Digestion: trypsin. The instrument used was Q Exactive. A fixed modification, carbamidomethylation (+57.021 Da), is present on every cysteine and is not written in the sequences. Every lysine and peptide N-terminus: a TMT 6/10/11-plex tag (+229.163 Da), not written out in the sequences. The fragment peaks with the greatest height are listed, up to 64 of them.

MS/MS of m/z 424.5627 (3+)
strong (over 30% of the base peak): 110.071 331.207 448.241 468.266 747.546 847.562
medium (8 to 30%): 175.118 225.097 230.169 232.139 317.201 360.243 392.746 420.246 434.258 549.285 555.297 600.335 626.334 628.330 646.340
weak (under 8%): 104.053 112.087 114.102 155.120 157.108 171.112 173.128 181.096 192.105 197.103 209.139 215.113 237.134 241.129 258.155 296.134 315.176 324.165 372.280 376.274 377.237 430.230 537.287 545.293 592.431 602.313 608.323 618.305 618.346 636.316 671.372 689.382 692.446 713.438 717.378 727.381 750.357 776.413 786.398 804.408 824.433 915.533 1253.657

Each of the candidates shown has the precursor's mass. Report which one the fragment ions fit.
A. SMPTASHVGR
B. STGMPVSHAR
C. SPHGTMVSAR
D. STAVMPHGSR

A

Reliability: 0.99
Assigned peaks: 104.053 M immonium; 110.071 H immonium; 112.087 R-NH3 immonium; 157.108 y1-H2O; 175.118 y1; 197.103 internal-SH-CO; 209.139 internal-HV-CO; 215.113 y2-NH3; 225.097 internal-SH; 230.169 tag ion; 232.139 y2; 237.134 internal-HV; 296.134 internal-ASH; 317.201 b1; 324.165 internal-SHV; 331.207 y3; 420.246 a2; 430.230 b2-H2O; 448.241 b2; 468.266 y4; 537.287 y5-H2O; 545.293 b3; 549.285 b9 2+; 555.297 y5; 608.323 y6-H2O; 618.346 a4; 626.334 y6; 628.330 b4-H2O; 646.340 b4; 689.382 a5; 717.378 b5; 727.381 y7; 776.413 a6; 786.398 b6-H2O; 804.408 b6; 824.433 y8